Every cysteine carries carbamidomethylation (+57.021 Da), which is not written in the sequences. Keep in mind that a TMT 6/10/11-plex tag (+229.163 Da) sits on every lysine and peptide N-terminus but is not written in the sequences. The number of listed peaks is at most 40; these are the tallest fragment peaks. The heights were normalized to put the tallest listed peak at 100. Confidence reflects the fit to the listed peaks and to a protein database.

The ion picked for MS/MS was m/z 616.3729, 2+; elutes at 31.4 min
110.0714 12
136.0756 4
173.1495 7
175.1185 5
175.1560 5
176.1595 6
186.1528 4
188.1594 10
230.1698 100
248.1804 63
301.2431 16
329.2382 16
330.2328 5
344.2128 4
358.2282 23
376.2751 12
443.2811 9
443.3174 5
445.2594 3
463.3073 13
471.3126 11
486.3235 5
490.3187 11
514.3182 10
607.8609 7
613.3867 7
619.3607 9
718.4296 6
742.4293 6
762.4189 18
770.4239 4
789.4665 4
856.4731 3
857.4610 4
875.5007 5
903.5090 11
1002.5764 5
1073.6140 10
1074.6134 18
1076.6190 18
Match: VNAVENK
Certainty: very strong, 99%
Also possible: nothing close
Mods: only the fixed ones
Molecular formula: C48[13C]8H96N12[15N]2O16
Precursor mass error: -2.1 ppm
From protein: Si:dkey-74k8.3 (A0A669F342)
Organism: Oreochromis niloticus
Order not fixed by the main ion series: none
Fragment assignments: 376.2751 y1 | 490.3187 y2 | 619.3607 y3 | 718.4296 y4 | 789.4665 y5 | 903.5090 y6 | 329.2382 b1 | 443.2811 b2 | 514.3182 b3 | 613.3867 b4 | 742.4293 b5 | 856.4731 b6 | 301.2431 a1 | 486.3235 a3 | 607.8609 precursor-NH3(2+) | 230.1698 intact tag

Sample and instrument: This one is from Oreochromis niloticus niloticus. The sample: fraction: 10. Digestion protease: trypsin. Precursors were fragmented using HCD; instrument: Q Exactive.